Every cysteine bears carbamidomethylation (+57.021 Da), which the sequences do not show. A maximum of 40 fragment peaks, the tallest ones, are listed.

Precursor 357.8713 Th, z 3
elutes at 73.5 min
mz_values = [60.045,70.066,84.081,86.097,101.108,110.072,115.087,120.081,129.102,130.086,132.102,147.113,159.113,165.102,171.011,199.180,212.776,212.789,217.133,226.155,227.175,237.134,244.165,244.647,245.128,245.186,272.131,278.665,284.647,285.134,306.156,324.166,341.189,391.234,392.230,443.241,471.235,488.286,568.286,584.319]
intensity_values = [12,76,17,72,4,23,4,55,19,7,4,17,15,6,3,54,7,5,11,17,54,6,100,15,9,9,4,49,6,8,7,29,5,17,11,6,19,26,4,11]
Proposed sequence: SVHFLPFPK (confident, 99%)
Chemical formula: C54H78N12O11
Bond coverage: 6 of 8
Source protein: isoleucine--tRNA ligase (CNAG_00238, J9VDL3)
Position in protein: 814-822
Species: Cryptococcus neoformans
Precursor neutral mass: 1070.592 Da
Stretches of unproven order: S1-H3
Peak assignments:
* 60.045 = a1
* 70.066 = Imm-P
* 84.081 = Imm-K-NH3
* 86.097 = Imm-L/I
* 101.108 = Imm-K
* 110.072 = Imm-H
* 120.081 = Imm-F
* 129.102 = y1-H2O
* 130.086 = y1-NH3
* 147.113 = y1
* 159.113 = a2
* 217.133 = internal PF-CO
* 226.155 = y2-H2O
* 237.134 = internal VH
* 244.165 = y2
* 244.647 = y4(2+)
* 245.128 = internal PF
* 285.134 = internal HF
* 306.156 = b3-H2O
* 324.166 = b3
* 341.189 = b6(2+)
* 391.234 = y3
* 443.241 = a4
* 471.235 = b4
* 488.286 = y4
* 584.319 = b5

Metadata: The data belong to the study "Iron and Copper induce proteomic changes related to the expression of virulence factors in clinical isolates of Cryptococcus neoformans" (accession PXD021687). The sample derives from Cryptococcus neoformans VNI. The digesting enzyme was trypsin. Data acquired on Q Exactive HF.